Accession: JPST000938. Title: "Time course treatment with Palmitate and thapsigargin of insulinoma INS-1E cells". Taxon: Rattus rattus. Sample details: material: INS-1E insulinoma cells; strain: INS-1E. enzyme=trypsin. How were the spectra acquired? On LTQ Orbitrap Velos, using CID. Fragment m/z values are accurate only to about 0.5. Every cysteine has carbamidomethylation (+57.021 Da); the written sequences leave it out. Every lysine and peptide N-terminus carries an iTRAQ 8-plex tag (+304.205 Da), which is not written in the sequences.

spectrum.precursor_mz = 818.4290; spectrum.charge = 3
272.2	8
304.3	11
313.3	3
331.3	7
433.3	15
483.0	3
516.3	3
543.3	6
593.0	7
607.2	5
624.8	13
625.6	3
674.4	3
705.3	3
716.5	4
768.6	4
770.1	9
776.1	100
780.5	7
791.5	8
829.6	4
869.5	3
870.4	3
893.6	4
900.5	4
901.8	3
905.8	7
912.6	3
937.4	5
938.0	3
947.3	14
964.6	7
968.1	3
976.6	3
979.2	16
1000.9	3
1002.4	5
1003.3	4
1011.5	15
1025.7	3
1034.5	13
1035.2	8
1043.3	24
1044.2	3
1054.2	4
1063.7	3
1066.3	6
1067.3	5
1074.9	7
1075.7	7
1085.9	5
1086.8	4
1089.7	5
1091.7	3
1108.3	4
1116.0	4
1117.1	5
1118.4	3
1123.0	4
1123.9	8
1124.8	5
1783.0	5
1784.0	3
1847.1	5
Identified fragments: 304.3 = y4^2+; 313.3 = y2-18; 331.3 = y2; 433.3 = b1; 607.2 = y4; 624.8 = b9^2+; 705.3 = y5-17; 780.5 = b4; 893.6 = b5; 964.6 = b6; 976.6 = y8-17; 1011.5 = y18^2+; 1063.7 = b7; 1847.1 = b15
Suggested sequence: QM[Oxidation]AEIAVNAVLTVADM[Oxidation]ERR [secure]
PTMs: oxidation on M2 and oxidation on M16; Elemental formula: C95[13C]7H177N30[15N]O34S2; Precursor error: -2.8 ppm; Matched intensity: 22%; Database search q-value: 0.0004; From protein: T-complex protein 1 subunit epsilon (Cct5, Q68FQ0); Position in protein: 184-202; Measured neutral mass: 2452.265 Da